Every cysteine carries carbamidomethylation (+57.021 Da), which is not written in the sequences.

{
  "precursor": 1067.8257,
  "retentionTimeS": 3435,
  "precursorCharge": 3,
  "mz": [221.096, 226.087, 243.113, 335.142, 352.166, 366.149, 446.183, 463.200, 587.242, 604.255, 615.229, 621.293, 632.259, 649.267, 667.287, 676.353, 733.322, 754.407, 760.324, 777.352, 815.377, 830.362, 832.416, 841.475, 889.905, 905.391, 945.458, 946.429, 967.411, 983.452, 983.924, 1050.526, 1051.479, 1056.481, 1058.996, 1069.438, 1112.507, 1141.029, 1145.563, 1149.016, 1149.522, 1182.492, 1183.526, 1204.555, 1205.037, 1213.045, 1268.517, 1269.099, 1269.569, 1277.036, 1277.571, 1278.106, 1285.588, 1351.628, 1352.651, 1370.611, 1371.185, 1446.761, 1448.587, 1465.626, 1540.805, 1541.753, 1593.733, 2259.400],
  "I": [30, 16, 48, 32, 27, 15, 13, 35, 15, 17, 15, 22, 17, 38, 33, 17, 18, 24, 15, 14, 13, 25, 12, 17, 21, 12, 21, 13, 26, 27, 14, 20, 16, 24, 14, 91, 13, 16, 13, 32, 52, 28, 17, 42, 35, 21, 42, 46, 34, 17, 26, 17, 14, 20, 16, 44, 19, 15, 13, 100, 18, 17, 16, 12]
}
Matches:
1. GYNQWQQGQFWGQKPWSQHYHQGYY	99%
PTMs: none
Monoisotopic mass: 3200.4066 Da
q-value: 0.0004
Taxon: Homo sapiens
Neutral mass: 3200.455 Da
Specificity: one end was not made by the enzyme
Fragment ions:
* 667.287 = y5
* 830.362 = y6
* 967.411 = y7
* 1182.492 = y9
* 1465.626 = y11
* 733.322 = y11++
* 1593.733 = y12
* 889.905 = y14++
* 1056.481 = y16++
* 1149.016 = y18++
* 1213.045 = y19++
* 221.096 = b2
* 335.142 = b3
* 463.200 = b4
* 649.267 = b5
* 905.391 = b7
* 1448.587 = y11-NH3
* 1204.555 = y19-NH3++
* 632.259 = b5-NH3
* 1149.522 = y18++ M+1

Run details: Material from Homo sapiens was analysed. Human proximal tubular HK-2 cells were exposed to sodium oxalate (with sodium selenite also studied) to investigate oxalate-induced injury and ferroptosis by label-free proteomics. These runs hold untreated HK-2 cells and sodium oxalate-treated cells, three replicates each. Sample details: strain: HK-2; material: cells; treatment: sodium oxalate. Digestion of the proteins employed trypsin. Measured on Q Exactive (HCD).